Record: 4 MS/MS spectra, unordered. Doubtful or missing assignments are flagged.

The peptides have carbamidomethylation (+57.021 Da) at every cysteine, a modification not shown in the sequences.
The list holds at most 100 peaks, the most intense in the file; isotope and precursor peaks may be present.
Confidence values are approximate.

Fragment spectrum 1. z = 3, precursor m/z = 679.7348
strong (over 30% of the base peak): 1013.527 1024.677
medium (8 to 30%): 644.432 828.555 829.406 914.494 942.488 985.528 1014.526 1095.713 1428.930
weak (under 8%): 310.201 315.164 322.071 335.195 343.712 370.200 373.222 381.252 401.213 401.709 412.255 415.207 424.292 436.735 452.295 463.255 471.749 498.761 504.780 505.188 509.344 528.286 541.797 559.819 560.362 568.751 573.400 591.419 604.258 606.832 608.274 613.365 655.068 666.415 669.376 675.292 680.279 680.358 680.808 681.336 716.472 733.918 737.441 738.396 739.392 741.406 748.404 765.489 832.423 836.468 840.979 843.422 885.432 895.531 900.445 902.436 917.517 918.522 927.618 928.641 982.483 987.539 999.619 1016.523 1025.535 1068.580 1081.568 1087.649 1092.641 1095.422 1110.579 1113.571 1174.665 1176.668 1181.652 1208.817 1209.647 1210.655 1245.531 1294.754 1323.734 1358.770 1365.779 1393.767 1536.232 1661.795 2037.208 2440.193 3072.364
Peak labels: 573.400 y4 | 644.432 y5 | 828.555 y7 | 927.618 y8 | 1024.677 y9 | 1095.713 y10 | 509.344 b5 | 669.376 b6 | 335.195 b6^2+ | 829.406 b7 | 415.207 b7^2+ | 942.488 b8 | 471.749 b8^2+ | 1013.527 b9 | 1110.579 b10 | 1209.647 b11 | 1393.767 b13 | 914.494 a8 | 985.528 a9 | 1181.652 a11 | 1365.779 a13 | 2037.208 precursor | 381.252 PIGL internal | 505.188 CCIA internal | 666.415 PVLAAK(+86.04) internal | 1014.526 b9 isotope | 1210.655 b11 isotope
Putative peptide: KPIGLCCIAPVLAAK(+86.04)VIK (0.90)

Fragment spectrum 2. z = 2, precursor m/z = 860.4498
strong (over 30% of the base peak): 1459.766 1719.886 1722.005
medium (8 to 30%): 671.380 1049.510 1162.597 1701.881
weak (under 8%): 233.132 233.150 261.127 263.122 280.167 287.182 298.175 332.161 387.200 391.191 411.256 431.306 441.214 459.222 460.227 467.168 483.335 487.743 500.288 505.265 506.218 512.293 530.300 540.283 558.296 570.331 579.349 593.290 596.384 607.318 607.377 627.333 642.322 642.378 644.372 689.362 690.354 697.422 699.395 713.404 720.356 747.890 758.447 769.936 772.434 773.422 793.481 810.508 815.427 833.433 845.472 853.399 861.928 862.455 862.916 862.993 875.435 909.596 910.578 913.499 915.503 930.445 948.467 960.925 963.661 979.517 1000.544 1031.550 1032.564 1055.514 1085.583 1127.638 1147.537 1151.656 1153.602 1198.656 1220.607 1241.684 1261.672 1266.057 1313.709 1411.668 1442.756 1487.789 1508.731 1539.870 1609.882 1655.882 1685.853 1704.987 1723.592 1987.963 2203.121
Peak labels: 391.191 y3 | 506.218 y4 | 720.356 y5 | 833.433 y6 | 948.467 y7 | 1049.510 y8 | 1162.597 y9 | 1261.672 y10 | 1459.766 y12 | 261.127 b2 | 459.222 b4 | 558.296 b5 | 671.380 b6 | 772.434 b7 | 1000.544 b9 | 815.427 y6-H2O | 930.445 y7-H2O | 1442.756 y12-NH3 | 441.214 b4-H2O | 540.283 b5-H2O | 233.132 a2 | 530.300 a5 | 1719.886 precursor | 280.167 PTV-H2O internal | 298.175 PTV internal | 627.333 PTVITD internal
Putative peptide: M(+15.99)LPTVITDIK(+86.04)DESR (0.90)

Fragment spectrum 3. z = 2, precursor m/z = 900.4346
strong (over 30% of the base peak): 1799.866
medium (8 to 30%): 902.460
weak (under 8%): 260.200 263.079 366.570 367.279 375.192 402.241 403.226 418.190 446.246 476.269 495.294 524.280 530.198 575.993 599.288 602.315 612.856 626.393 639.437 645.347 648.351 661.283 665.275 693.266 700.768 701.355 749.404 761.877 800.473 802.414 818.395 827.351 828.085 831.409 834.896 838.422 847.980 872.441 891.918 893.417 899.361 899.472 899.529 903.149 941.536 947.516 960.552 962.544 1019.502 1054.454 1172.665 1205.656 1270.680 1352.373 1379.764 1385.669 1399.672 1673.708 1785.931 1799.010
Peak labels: 403.226 y3 | 645.347 y5 | 960.552 y7 | 1270.680 y9 | 530.198 b4 | 693.266 b5 | 1054.454 b7 | 891.918 precursor-NH3^2+
Putative peptide: DYNHYFK(+86.04)TIEDLR (0.40)

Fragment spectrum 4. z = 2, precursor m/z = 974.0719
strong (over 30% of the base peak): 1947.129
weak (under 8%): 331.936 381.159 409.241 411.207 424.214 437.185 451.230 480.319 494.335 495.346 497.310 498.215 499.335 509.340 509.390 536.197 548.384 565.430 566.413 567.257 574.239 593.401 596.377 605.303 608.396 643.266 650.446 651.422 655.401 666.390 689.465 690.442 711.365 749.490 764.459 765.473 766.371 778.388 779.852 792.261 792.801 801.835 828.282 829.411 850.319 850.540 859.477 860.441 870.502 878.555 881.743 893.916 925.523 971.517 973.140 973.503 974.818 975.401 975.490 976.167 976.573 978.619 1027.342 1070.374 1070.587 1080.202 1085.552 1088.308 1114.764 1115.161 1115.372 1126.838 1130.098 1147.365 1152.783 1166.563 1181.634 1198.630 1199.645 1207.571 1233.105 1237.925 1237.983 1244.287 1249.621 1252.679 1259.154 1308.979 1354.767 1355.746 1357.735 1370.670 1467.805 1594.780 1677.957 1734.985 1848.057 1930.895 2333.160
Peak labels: 971.517 y7 | 1070.587 y8 | 1198.630 y9 | 1467.805 y12 | 1677.957 y14 | 1734.985 y15 | 1848.057 y16 | 480.319 b5 | 593.401 b6 | 749.490 b8 | 1181.634 y9-NH3 | 859.477 y15-NH3^2+ | 1947.129 precursor
Putative peptide: VLGPLIGVQVPQEK(+86.04)VER (0.30)

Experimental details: Sample from Mus musculus. Proteolytic enzyme: trypsin. For these measurements the instrument was timsTOF Pro. The software merged each recognised isotope cluster into one peak at charge 1.